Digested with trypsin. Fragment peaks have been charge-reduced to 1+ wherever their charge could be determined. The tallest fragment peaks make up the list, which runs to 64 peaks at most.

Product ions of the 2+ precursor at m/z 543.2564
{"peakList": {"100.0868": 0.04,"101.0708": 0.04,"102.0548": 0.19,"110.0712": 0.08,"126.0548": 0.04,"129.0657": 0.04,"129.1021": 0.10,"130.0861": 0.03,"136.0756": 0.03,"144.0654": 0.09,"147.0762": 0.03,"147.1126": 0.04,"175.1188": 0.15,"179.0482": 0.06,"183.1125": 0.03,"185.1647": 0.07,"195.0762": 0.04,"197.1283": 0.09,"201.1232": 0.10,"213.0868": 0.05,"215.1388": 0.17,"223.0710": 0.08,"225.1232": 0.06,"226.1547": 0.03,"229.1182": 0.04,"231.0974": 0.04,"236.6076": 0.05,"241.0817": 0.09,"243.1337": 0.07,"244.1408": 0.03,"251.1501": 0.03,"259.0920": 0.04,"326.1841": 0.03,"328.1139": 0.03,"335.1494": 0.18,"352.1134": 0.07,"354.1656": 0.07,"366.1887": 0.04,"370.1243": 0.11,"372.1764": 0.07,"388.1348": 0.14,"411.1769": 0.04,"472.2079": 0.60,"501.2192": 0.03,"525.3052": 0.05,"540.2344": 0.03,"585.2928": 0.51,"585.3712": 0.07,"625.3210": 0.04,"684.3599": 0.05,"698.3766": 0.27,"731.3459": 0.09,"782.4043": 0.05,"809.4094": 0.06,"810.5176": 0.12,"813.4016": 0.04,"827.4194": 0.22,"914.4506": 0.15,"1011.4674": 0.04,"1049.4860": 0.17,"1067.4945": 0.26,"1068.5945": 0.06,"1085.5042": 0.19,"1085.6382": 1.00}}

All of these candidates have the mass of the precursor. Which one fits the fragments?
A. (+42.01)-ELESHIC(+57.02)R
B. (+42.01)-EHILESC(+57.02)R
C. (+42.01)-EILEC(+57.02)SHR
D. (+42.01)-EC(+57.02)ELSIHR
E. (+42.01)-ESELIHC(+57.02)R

Best fit: E

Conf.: probable
Ion assignments:
- imm. E, 102.0548
- imm. H, 110.0712
- a1, 144.0654
- y1, 175.1188
- a2, 231.0974
- b2-H2O, 241.0817
- b2, 259.0920
- y2, 335.1494
- b3-H2O, 370.1243
- b3, 388.1348
- y3, 472.2079
- b4, 501.2192
- y4, 585.2928
- y5, 698.3766
- y6-H2O, 809.4094
- y6, 827.4194
- y7, 914.4506
- parent, 1085.5042